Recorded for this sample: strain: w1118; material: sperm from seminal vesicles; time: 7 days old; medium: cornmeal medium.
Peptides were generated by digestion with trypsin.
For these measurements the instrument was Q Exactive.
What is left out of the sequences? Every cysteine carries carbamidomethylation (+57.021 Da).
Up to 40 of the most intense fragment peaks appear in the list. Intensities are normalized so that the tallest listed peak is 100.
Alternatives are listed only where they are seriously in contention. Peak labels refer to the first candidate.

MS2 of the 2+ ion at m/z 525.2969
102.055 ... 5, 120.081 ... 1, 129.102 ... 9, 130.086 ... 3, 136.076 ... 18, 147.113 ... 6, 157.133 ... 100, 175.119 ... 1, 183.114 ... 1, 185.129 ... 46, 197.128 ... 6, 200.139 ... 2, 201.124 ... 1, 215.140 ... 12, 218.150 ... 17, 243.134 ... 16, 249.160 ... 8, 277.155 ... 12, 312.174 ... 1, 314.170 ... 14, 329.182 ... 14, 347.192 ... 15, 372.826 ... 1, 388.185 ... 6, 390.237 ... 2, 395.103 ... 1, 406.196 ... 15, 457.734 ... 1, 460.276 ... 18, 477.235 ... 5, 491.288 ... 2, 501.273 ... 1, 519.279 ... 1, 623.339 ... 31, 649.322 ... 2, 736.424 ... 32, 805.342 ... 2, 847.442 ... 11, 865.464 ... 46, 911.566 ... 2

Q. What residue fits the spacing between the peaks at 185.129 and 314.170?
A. Observed difference: 129.041. Matching residue: glutamate (E). Residue mass: 129.043.

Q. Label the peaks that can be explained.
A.
  102.055 imm. E
  129.102 y1-H2O
  130.086 y1-NH3
  136.076 imm. Y
  147.113 y1
  157.133 a2
  185.129 b2
  200.139 y2-H2O
  201.124 y2-NH3
  215.140 int. LE-CO
  218.150 y2
  243.134 int. LE
  249.160 int. IY-CO
  277.155 int. IY
  312.174 y5²⁺
  314.170 b3
  329.182 y3-H2O
  347.192 y3
  388.185 int. EIY-H2O
  390.237 int. IYL
  406.196 int. EIY
  460.276 y4
  477.235 int. YLEA
  519.279 int. LEIY
  623.339 y5
  736.424 y6
  865.464 y7

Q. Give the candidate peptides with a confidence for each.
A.
1. ALEIYLEAK, probability 99%

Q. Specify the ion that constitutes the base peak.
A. Peak at m/z 157.133, assigned a2: the first 2 residues (AL), charge 1+, minus CO.

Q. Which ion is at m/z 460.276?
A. m/z 460.276 represents y4, namely the last 4 residues (LEAK), charge 1+.